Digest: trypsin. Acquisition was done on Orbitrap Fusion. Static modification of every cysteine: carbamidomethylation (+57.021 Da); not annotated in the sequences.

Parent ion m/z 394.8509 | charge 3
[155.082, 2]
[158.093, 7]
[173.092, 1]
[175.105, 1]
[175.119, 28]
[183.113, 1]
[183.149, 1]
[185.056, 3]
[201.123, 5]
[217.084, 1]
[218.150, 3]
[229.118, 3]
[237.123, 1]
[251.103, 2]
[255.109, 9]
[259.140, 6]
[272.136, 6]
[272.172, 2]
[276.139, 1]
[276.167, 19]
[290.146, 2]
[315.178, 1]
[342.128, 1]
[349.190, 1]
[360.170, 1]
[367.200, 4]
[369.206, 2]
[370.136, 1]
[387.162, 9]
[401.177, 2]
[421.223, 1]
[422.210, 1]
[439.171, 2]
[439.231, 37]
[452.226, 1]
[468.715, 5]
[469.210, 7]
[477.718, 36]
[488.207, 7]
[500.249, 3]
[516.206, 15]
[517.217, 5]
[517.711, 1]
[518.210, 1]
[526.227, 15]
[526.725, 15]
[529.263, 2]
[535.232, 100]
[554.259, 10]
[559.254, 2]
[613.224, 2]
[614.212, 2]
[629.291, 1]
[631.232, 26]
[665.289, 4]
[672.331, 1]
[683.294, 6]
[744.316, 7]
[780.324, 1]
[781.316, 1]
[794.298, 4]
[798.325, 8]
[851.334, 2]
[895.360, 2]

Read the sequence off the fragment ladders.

The precursor sits at m/z 394.8509 with charge 3+, so the neutral mass is 1181.531 Da.

y series (read from the C-terminus; start 19.018, water plus a proton):
y1 175.119: +156.101 = R
y2 276.167: +101.048 = T
y3 439.231: +163.064 = Y
y4 554.259: +115.028 = D
y6 798.325: +244.066 = a gap that fits D + E (order open)
The gap from the last y ion to the whole peptide (MH+) is 384.21, which corresponds to residues left unassigned

b series | from N-terminus | start H+ (1.007):
b2 229.118: +228.111 = a gap that fits D + L/I, or E + V, or M + P (order open)
b4 500.249: +271.131 = a gap that fits D + R (order open)
b5 629.291: +129.042 = E
b6 744.316: +115.025 = D
Going from the last b ion to the whole peptide (MH+ minus water): 420.21 = residues left unassigned

The complement of y 798.325 lies 156.10 from b 229.118: R
The complement of y 798.325 lies 115.03 from b 500.249: D

Reading, N- to C-terminus: <228.111>RDEDYTR (unresolved stretches are given as masses).

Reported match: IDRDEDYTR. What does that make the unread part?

228.111 Da is ID, whose residues add up to 228.111.
Total: 1181.531 Da calculated, 1181.531 Da from the precursor.

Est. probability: 99%
Assignments:
y8(2+)	535.232
y3	439.231
y7(2+)	477.718
y1	175.119
y2	276.167
y8-18(2+) iso1	526.725
y8-18(2+)	526.227
int(DRDE)	516.206
y4	554.259
int(DRD)	387.162
y6	798.325
b6	744.316
y1-17	158.093
y7-17(2+)	469.210
y2-17	259.140
int(DR)	272.136
y7-18(2+)	468.715
a2	201.123
y5-18	665.289
b2	229.118
b4	500.249
int(RDE)	401.177
y6-18	780.324
b5	629.291
y3-18	421.223